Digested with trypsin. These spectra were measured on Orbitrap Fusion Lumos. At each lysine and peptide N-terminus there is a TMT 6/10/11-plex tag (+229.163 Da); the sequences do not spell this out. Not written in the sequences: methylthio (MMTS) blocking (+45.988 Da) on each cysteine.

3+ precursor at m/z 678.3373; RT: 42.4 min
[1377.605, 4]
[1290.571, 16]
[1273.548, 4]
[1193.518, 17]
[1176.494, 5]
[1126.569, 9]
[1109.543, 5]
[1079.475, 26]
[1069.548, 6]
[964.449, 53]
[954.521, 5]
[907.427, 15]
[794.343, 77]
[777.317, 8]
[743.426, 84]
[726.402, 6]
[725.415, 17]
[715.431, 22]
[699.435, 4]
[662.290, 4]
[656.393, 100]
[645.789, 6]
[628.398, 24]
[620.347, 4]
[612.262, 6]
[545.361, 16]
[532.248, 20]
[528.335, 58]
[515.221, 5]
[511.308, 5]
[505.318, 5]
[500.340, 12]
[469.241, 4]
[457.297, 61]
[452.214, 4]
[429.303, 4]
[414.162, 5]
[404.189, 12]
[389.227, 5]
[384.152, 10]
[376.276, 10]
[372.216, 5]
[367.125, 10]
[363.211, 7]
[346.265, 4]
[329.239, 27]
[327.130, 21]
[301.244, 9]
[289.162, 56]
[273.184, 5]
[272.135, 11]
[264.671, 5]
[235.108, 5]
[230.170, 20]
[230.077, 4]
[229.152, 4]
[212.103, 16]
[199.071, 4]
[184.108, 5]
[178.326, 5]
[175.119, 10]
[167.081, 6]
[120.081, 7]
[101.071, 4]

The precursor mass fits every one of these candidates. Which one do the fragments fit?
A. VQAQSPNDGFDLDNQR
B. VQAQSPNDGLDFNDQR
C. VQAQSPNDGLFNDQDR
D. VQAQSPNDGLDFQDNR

It's D: VQAQSPNDGLDFQDNR.

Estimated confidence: 99%
Fragment assignments: {"175.12": "y1", "289.16": "y2", "404.19": "y3", "532.25": "y4", "794.34": "y6", "907.43": "y7", "964.45": "y8", "1079.48": "y9", "1193.52": "y10", "1290.57": "y11", "645.79": "y11++", "1377.61": "y12", "329.24": "b1", "457.30": "b2", "528.34": "b3", "656.39": "b4", "743.43": "b5", "954.52": "b7", "1069.55": "b8", "1126.57": "b9", "272.14": "y2-NH3", "515.22": "y4-NH3", "662.29": "y5-NH3", "777.32": "y6-NH3", "1176.49": "y10-NH3", "1273.55": "y11-NH3", "511.31": "b3-NH3", "725.42": "b5-H2O", "726.40": "b5-NH3", "1109.54": "b9-NH3", "301.24": "a1", "429.30": "a2", "500.34": "a3", "628.40": "a4", "715.43": "a5", "184.11": "int PN-CO", "212.10": "int PN", "230.08": "int ND", "327.13": "int PND", "384.15": "int PNDG", "414.16": "int SPND", "612.26": "int PNDGLD", "101.07": "imm Q", "120.08": "imm F", "230.17": "intact tag"}